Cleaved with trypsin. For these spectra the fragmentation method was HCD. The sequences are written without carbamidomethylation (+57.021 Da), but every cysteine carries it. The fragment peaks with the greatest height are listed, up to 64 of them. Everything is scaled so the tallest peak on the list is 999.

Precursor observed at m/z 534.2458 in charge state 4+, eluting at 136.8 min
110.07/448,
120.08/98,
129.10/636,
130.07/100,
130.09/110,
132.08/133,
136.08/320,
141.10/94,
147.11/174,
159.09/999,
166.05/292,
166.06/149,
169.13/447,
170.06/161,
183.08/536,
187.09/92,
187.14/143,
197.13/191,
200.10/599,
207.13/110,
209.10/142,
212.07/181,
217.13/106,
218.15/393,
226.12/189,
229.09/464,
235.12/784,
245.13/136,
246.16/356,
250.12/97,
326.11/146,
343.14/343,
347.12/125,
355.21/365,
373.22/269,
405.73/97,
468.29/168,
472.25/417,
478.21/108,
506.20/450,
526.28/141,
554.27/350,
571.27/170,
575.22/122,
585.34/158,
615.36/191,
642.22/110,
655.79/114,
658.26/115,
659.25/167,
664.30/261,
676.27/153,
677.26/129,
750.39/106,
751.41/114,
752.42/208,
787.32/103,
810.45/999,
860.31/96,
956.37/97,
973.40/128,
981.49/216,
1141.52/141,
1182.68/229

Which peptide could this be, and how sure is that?
  NNNYSTIWCNDHFIHAK - very high, 99%

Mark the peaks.
110.07 -> H immonium, 120.08 -> F immonium, 129.10 -> y1-18, 130.09 -> y1-17, 136.08 -> Y immonium, 147.11 -> y1, 159.09 -> W immonium, 209.10 -> int. HA, 212.07 -> b2-17, 218.15 -> y2, 229.09 -> b2, 326.11 -> b3-17, 343.14 -> b3, 347.12 -> int. WC, 355.21 -> y3, 468.29 -> y4, 478.21 -> a4, 506.20 -> b4, 571.27 -> y9^2+, 575.22 -> b5-18, 615.36 -> y5, 655.79 -> y10-17^2+, 664.30 -> y10^2+, 676.27 -> b6-18, 677.26 -> b6-17, 752.42 -> y6, 981.49 -> y8, 1141.52 -> y9

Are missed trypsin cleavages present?
The peptide contains none.

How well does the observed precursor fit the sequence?
Calculated m/z 534.2444 implies an error of +2.5 ppm.

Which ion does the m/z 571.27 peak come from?
The peak at m/z 571.27 belongs to y9^2+, i.e. the last 9 residues (CNDHFIHAK), charge 2+.